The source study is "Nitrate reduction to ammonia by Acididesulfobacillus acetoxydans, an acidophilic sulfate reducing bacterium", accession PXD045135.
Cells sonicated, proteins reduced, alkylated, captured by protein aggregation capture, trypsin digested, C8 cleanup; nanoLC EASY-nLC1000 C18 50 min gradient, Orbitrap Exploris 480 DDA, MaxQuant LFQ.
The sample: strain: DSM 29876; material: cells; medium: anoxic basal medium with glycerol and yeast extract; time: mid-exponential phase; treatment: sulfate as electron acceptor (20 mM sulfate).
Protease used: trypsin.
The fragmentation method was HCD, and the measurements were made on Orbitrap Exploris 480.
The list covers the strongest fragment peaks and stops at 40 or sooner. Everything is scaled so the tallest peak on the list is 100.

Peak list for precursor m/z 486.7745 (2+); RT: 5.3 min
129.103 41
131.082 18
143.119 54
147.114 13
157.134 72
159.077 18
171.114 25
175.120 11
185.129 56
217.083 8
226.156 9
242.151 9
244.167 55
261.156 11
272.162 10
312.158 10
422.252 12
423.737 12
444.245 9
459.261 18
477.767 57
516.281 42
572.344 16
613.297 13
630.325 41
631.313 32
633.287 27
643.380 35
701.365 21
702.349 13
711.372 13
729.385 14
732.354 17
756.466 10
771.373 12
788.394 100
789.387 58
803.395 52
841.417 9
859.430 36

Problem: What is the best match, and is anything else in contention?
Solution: ESIAKAEPK (firm)

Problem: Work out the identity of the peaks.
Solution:
  129.103 y1-H2O
  147.114 y1
  217.083 b2
  226.156 y2-H2O
  244.167 y2
  312.158 b3-H2O
  422.252 y8++
  444.245 y4
  477.767 precursor-H2O++
  572.344 y5
  643.380 y6
  711.372 b7-H2O
  729.385 b7
  756.466 y7
Probable second peptide in the scan: LASANGPTGGK, 2+, precursor 486.76. Ions: b2 185.129, y3 261.156, b3 272.162, y5 459.261, y6 516.281, y7 630.325, y8 701.365, y9 788.394, y10 859.430